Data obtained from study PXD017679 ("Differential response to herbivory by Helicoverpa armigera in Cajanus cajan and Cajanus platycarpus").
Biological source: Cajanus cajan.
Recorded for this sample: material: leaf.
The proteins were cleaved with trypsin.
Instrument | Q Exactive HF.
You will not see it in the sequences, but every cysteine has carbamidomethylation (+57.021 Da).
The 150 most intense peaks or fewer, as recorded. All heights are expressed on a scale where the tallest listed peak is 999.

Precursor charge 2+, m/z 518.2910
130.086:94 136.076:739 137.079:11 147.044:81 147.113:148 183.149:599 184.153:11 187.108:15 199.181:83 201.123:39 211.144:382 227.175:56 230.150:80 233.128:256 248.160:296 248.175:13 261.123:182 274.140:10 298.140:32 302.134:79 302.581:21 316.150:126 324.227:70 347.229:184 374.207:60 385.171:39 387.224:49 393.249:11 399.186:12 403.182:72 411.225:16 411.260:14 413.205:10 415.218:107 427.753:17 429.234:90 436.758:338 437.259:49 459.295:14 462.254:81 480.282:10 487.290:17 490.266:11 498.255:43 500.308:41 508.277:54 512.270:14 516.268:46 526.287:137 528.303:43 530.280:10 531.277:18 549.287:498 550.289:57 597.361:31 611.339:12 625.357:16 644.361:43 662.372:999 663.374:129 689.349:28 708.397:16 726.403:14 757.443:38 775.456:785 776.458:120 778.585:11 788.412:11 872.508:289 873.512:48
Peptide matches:
#1 YPLISDVTK, secure, 99%
PTMs: none
Error: +2.5 ppm
Cleavages seen: 8 of 8
Species: Cajanus cajan
Residues whose order the peaks leave open: none
Matched peaks:
mz,ion
130.086,y1-NH3
136.076,imm Y
137.079,imm Y iso1
147.113,y1
183.149,PL-CO internal
184.153,PL-CO internal iso1
199.181,LI-CO internal
201.123,IS internal
211.144,PL internal
227.175,LI internal
230.150,y2-H2O
233.128,a2
248.160,y2
261.123,b2
298.140,ISD-H2O internal
302.134,SDV internal
316.150,ISD internal
324.227,PLI internal
347.229,y3
374.207,b3
403.182,SDVT internal
411.260,PLIS internal
415.218,ISDV internal
427.753,y8-H2O^2+
429.234,LISD internal
436.758,y8^2+
437.259,y8^2+ iso1
459.295,a4
462.254,y4
487.290,b4
526.287,PLISD internal
531.277,y5-H2O
549.287,y5
550.289,y5 iso1
625.357,PLISDV internal
644.361,y6-H2O
662.372,y6
663.374,y6 iso1
689.349,b6
757.443,y7-H2O
775.456,y7
776.458,y7 iso1
788.412,b7
872.508,y8
873.512,y8 iso1